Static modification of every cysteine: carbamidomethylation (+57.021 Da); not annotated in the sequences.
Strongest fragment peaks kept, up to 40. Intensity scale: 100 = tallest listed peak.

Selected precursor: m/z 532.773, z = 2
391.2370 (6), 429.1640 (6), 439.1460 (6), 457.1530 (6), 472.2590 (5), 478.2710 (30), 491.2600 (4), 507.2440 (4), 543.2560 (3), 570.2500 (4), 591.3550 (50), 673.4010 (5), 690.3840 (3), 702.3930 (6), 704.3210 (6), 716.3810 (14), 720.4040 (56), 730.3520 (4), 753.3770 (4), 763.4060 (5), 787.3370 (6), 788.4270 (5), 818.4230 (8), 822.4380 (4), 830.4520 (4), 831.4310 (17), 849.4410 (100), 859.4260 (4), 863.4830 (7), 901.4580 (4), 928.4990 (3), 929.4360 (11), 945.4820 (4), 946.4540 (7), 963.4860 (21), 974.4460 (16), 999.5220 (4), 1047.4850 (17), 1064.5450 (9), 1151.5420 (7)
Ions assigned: y3 +MLK = 391.24 | y4 +S = 478.27 | y5 +L = 591.36 | y6 +E = 720.40 | y7 +E = 849.44 | y8 +N = 963.49 | y6-H2O = 702.39 | y7-H2O = 831.43 | y8-H2O = 945.48 | y8-NH3 = 946.45 | b4-NH3 = 457.15 | b7-H2O = 787.34
Likeliest peptide: TNEELSMLK - 99%
PTMs: none
Molecular formula: C44H77N11O17S
Intensity explained: 64%
Backbone bonds with an ion: 6 of 8
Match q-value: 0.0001
Residues the ladder does not order: M7-K9

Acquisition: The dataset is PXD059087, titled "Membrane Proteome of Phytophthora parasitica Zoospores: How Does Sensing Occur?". The sample was obtained from Phytophthora nicotianae. Protease: trypsin. The measurements were made on timsTOF Pro.